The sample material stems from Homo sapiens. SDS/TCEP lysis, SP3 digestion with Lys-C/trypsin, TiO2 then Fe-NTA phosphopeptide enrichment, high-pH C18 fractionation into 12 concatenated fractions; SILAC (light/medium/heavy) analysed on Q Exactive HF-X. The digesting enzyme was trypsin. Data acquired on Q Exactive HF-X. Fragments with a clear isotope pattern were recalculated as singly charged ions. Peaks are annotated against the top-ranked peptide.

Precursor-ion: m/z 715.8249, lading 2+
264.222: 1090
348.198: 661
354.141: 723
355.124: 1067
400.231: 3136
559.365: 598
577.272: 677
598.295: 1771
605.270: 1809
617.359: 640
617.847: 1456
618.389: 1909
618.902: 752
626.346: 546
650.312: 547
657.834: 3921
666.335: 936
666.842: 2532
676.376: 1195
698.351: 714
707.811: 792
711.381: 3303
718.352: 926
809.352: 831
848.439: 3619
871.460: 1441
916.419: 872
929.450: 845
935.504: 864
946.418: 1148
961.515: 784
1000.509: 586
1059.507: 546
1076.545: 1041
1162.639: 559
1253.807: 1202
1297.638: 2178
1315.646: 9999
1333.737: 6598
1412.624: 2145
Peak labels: 400.231: y3 +PQR, 809.352: y6 +LES[+79.9663], 946.418: y7 +H, 1059.507: y8 +L, 598.295: y5-H3PO4, 711.381: y6-H3PO4, 848.439: y7-H3PO4, 961.515: y8-H3PO4, 1076.545: y9-H3PO4, 354.141: b3-H2O, 355.124: b3-NH3, 605.270: b5-NH3, 718.352: b6-NH3, 666.842: precursor-H3PO4++
Top candidate: QQDLHLES[+79.9663]PQR
Reliability: confident, 99%
PTMs: phosphorylation on S8
Precursor mass error: +0.1 ppm
Intensity explained: 35%
Organism: Homo sapiens
Order not fixed by the main ion series: Q1-D3, L6-S8, P9-R11